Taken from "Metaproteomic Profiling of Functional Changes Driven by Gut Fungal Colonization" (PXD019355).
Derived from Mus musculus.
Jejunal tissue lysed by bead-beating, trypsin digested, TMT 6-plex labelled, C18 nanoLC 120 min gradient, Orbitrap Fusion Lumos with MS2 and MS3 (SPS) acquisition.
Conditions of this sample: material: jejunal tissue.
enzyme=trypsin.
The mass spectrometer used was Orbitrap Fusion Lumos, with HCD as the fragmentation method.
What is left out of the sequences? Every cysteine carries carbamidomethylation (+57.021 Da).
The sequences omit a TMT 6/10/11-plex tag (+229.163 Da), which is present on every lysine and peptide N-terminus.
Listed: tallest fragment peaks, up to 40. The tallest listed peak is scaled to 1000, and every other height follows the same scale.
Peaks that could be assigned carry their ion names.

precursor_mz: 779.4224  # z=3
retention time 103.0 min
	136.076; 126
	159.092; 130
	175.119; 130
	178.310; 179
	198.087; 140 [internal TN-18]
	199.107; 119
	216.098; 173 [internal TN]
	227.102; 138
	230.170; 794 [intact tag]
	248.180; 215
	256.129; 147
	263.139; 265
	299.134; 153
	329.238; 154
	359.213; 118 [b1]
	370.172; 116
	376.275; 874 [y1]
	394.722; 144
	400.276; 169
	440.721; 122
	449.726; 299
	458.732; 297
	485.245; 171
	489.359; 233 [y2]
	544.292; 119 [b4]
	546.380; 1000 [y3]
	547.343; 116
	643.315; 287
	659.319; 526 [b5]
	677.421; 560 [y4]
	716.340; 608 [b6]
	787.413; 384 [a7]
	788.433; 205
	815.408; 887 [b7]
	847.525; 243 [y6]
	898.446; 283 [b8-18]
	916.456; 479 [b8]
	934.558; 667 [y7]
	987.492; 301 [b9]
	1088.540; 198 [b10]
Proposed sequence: EGGADGVTATNTVSGLMGLK 99%
PTMs: only the fixed ones | Formula: C93[13C]8H172N24[15N]2O34S | Intensity explained: 70% | Bond coverage: 14 of 19 | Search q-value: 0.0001 | Protein: Dihydropyrimidine dehydrogenase [NADP(+)] (Dpyd, Q8CHR6) | Position in protein: 726-745 | Organism: Mus musculus